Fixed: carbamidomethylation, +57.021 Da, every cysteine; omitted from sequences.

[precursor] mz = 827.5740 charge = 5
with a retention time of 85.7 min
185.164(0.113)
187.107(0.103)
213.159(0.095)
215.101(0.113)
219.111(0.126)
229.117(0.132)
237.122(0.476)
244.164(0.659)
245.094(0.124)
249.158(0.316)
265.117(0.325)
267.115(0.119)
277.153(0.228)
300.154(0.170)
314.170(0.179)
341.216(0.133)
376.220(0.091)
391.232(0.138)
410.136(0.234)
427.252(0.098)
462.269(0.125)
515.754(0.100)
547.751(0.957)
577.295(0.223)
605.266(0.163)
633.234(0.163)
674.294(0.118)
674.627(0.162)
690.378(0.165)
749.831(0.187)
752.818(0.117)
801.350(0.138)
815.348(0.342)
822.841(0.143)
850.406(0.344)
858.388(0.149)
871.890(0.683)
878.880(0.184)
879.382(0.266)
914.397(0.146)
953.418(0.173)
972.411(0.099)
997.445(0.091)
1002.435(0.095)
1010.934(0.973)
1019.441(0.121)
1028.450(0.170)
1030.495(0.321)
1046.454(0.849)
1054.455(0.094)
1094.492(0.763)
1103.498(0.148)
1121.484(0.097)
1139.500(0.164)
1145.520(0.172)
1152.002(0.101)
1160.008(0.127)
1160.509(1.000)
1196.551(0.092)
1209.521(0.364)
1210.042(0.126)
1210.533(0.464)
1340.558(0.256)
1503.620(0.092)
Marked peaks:
ion	m/z
y2	244.164
y3	391.232
y4	462.269
y5	577.295
y6	690.378
y7	850.406
y8	997.445
y9	1094.492
y9++	547.751
y10	1209.521
y10++	605.266
y11	1340.558
y12	1503.620
y14++	858.388
y20++	1196.551
b2	265.117
b10	1139.500
b13++	749.831
b14++	815.348
b15++	871.890
b16++	953.418
b17++	1010.934
b17+++	674.294
b18++	1046.454
b20++	1160.509
b21++	1210.042
y9-CH4SO	1030.495
y9-CH4SO++	515.754
y10-CH4SO	1145.520
b10-H2O	1121.484
b20-NH3++	1152.002
a2	237.122
internal-VL-CO	185.164
internal-DV-CO	187.107
internal-VL	213.159
internal-DV	215.101
internal-AF	219.111
internal-LN[Deamidated]	229.117
internal-PM[Oxidation]	245.094
internal-YL-CO	249.158
internal-YL	277.153
internal-DAL	300.154
internal-DVV	314.170
internal-VLY	376.220
internal-YMD	410.136
internal-LDVV	427.252
internal-PM[Oxidation]CLD	633.234
b17+++ isotope	674.627
y10 isotope	1210.533
Ranking:
1. TYLN[Deamidated]GDHVTHPDFMLYDALDVVLYMDPM[Oxidation]CLDAFPK (0.60)

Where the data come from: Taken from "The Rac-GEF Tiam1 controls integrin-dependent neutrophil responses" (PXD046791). Sample: Mus musculus. Experimental condition: material: neutrophils; treatment: fMLP; bait GST-Rac1-G15A; extract: GST-Rac1-G15A pull-down, high-pH reversed-phase fractions. Enzymatic digestion was performed using trypsin. Instrument: Orbitrap Fusion Lumos (fragmentation by HCD).